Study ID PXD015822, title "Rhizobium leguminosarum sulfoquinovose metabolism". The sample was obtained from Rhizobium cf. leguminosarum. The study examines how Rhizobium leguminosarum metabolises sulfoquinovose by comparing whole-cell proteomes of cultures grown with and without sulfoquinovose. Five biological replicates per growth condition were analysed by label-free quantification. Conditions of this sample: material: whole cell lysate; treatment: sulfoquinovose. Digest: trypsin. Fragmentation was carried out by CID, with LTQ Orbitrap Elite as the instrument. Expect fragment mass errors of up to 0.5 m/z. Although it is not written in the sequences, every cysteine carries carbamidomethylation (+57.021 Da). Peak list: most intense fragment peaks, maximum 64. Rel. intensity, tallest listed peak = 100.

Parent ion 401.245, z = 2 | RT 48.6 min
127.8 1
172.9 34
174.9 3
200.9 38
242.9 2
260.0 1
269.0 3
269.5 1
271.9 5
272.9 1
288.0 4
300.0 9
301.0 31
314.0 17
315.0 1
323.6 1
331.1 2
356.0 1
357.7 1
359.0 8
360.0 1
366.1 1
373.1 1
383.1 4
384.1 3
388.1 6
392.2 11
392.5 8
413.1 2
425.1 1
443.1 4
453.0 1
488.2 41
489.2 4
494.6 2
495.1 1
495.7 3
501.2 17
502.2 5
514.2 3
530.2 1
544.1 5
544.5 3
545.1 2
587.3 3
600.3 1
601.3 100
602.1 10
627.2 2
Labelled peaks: y1 +R (174.9), y2 +L (288.0), y3 +A (359.0), y4 +E (488.2), y5 +I (601.3), y5²⁺ (301.0), b2 +SL (200.9), b3 +I (314.0), b4 +E (443.1), b5 +A (514.2), b6 +L (627.2), a2 (172.9), parent-H2O²⁺ (392.2), y3 M+1 (360.0), y4 M+1 (489.2), y5 M+1 (602.1)
Top hit: SLIEALR
Confidence: leaning, 65%
Not ruled out: SLLEAIR (doubtful, 30%)
Leucine and isoleucine cannot be told apart here.
Observed mass: 800.475 Da